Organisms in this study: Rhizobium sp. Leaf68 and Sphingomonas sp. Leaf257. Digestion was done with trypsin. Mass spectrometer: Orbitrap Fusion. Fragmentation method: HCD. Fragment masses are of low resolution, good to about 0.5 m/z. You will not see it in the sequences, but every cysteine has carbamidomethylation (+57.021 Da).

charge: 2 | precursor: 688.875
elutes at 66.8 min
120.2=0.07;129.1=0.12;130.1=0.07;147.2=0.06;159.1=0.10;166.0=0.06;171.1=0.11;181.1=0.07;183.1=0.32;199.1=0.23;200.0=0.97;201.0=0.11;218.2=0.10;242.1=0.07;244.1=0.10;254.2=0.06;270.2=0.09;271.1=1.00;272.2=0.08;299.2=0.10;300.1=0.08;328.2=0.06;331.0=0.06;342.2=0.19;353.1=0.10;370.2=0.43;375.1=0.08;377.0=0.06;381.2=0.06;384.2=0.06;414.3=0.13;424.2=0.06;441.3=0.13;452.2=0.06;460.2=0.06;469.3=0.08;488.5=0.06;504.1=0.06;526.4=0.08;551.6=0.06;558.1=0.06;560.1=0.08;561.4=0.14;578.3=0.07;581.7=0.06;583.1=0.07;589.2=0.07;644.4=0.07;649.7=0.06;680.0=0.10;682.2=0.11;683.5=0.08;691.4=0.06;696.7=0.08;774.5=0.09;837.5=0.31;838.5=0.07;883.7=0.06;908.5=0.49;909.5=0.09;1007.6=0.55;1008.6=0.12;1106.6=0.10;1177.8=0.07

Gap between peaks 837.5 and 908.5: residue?
Observed difference: 71.0. Matching residue: alanine (A). Residue mass: 71.0.

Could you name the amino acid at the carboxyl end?
Lysine, written K.

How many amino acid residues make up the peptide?
13 residues in total.

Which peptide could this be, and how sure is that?
AQAVVAFETEIAK
Confidence: 0.99

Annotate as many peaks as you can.
120.2 is imm F | 129.1 is y1-H2O | 147.2 is y1 | 183.1 is b2-NH3 | 200.0 is b2 | 218.2 is y2 | 254.2 is b3-NH3 | 271.1 is b3 | 342.2 is a4 | 353.1 is b4-NH3 | 370.2 is b4 | 441.3 is a5 | 452.2 is b5-NH3 | 460.2 is y4 | 469.3 is b5 | 561.4 is y5 | 680.0 is prec-H2O++ | 837.5 is y7 | 838.5 is y7 M+1 | 908.5 is y8 | 909.5 is y8 M+1 | 1007.6 is y9 | 1008.6 is y9 M+1 | 1106.6 is y10 | 1177.8 is y11

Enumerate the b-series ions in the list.
b2, b3, b4 and b5.

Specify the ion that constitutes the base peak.
m/z 271.1 is due to b3, that is, the first 3 residues (AQA), charge 1+.

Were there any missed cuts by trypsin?
No.